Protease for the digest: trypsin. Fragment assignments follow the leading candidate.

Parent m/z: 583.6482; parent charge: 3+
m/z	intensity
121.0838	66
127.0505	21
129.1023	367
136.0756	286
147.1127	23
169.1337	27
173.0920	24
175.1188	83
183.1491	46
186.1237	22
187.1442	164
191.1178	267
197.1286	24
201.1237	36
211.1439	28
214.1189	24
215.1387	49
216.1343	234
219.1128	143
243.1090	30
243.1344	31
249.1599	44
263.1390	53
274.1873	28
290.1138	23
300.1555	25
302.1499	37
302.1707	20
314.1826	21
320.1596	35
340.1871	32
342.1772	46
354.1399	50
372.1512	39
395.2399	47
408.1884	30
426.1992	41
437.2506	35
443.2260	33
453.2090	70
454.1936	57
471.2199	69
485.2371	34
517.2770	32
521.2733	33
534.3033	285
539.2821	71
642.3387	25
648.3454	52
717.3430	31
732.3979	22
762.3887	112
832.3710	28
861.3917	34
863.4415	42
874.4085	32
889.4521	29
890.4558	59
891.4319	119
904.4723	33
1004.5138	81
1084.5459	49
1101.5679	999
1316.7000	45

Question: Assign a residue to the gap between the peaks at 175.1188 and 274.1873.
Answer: Gap 99.0685: valine (V), residue mass 99.0684.

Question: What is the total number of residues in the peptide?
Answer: Peptide length = 15 residues.

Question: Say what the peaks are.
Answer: 175.1188 y1, 274.1873 y2, 437.2506 y3, 534.3033 y4, 648.3454 y5, 762.3887 y6, 891.4319 y7, 1004.5138 y8, 1101.5679 y9, 1316.7000 y11, 219.1128 b2, 320.1596 b3, 517.2770 y4-NH3, 874.4085 y7-NH3, 302.1499 b3-H2O, 191.1178 a2, 173.0920 AT internal, 183.1491 PL-CO internal, 187.1442 TI-CO internal, 197.1286 TI-H2O internal, 201.1237 IS internal, 211.1439 PL internal, 215.1387 TI internal, 216.1343 SK internal, 243.1344 LE internal, 263.1390 YV internal, 302.1707 TIS internal, 340.1871 PLE internal, 471.2199 LENN internal, 136.0756 imm(Y)

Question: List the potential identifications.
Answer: {"FATISKPLENNPYVR": 0.99}